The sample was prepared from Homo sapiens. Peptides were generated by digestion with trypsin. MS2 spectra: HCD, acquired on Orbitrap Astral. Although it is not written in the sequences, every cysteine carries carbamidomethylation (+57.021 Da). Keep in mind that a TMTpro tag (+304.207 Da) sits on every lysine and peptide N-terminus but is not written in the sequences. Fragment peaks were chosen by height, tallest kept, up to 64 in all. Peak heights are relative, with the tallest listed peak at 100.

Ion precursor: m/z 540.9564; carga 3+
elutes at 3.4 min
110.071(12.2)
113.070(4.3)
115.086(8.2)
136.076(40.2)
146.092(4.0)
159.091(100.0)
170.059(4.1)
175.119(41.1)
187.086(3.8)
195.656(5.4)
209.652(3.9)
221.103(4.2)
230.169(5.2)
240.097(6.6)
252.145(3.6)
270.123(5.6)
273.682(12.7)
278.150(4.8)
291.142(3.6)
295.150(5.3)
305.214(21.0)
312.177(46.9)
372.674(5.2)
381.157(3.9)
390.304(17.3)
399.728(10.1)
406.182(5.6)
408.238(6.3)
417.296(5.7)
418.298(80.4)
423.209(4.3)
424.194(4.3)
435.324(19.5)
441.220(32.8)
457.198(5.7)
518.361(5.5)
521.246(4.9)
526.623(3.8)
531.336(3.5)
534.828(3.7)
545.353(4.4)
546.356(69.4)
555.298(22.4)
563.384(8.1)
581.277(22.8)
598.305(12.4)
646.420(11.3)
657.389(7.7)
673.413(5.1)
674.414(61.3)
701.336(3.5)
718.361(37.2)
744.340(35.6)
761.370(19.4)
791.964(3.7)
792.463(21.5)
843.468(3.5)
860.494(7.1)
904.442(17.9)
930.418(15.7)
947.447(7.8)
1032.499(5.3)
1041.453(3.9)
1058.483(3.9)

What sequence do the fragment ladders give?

With m/z 540.9564 and charge 3+, the precursor has a neutral mass of 1619.847 Da.

The y ions, taken from the C-terminus, build up from water plus a proton (19.018):
y1 175.119: +156.101 = R
y2 312.177: +137.058 = H
y3 441.220: +129.043 = E
y4 598.305: +157.085 = R(+0.98)
y5 761.370: +163.065 = Y
y6 947.447: +186.077 = W
Last y ion to MH+: 673.41 = residues left unassigned

b series (read from the N-terminus; start 1.007, a proton):
b1 418.298: +417.291 = L/I with the terminal +304.21
b2 546.356: +128.058 = Q
b3 674.414: +128.058 = Q
b4 860.494: +186.080 = W

The matched sequence, LQQWYR[Deamidated]EHR, has a theoretical mass of 1619.849 Da. The mass differences alone cannot distinguish L from I.

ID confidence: highly likely, 90%
Fragment annotation: 110.071 imm(H), 136.076 imm(Y), 159.091 imm(W), 175.119 y1, 291.142 y4-NH3 2+, 295.150 y2-NH3, 305.214 tag ion, 312.177 y2, 372.674 y5-NH3 2+, 390.304 a1, 418.298 b1, 423.209 y3-H2O, 424.194 y3-NH3, 441.220 y3, 518.361 a2, 546.356 b2, 581.277 y4-NH3, 598.305 y4, 646.420 a3, 657.389 b3-NH3, 674.414 b3, 744.340 y5-NH3, 761.370 y5, 843.468 b4-NH3, 860.494 b4, 930.418 y6-NH3, 947.447 y6, 1058.483 y7-NH3